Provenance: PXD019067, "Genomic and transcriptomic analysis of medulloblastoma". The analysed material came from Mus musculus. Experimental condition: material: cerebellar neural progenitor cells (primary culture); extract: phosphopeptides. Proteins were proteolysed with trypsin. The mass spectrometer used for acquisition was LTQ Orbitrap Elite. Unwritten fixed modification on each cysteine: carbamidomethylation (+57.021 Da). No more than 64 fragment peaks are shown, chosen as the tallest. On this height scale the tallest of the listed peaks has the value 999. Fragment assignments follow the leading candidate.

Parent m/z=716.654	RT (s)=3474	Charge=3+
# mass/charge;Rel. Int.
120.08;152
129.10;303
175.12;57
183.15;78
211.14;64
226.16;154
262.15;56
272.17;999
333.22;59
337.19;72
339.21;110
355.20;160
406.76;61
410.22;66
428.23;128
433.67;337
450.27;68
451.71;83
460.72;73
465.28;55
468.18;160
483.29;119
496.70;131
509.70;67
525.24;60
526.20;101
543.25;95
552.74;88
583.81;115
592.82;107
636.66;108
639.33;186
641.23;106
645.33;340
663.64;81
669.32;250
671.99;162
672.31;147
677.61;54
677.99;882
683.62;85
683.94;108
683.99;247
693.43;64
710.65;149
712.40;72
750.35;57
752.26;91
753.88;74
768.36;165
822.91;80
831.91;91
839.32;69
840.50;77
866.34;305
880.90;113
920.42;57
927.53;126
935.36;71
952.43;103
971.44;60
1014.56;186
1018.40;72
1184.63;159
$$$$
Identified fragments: 272.17 [y2]; 433.67 [y7^2+]; 866.34 [y7]; 683.99 [prec-98^3+]; 1014.56 [b9]; 768.36 [y7-98]; 355.20 [b3]; 468.18 [y8-98^2+]; 1184.63 [b11-98]; 226.16 [b2]; 120.08 [F immonium]; 710.65 [prec-18^3+]; 428.23 [y4-98]; 927.53 [b8]; 483.29 [b4]; 592.82 [b11-98^2+]; 641.23 [y5]; 526.20 [y4]; 543.25 [y5-98]; 752.26 [y6-17]; 183.15 [internal PL-28]; 840.50 [b7]; 712.40 [internal PEKPLF]; 337.19 [b3-18]; 935.36 [y8-98]; 211.14 [internal PL]; 693.43 [b6]; 175.12 [y1]; 465.28 [b4-18]
Candidate sequences:
1. KPEKPLFSSTS[Phospho]PQDSS[Phospho]PR (90%)
2. KPEKPLFSSTS[Phospho]PQDS[Phospho]SPR (5%)
Theoretical neutral mass: 2146.9337 Da | Share of listed intensity explained: 51% | Bonds covered: 12 of 17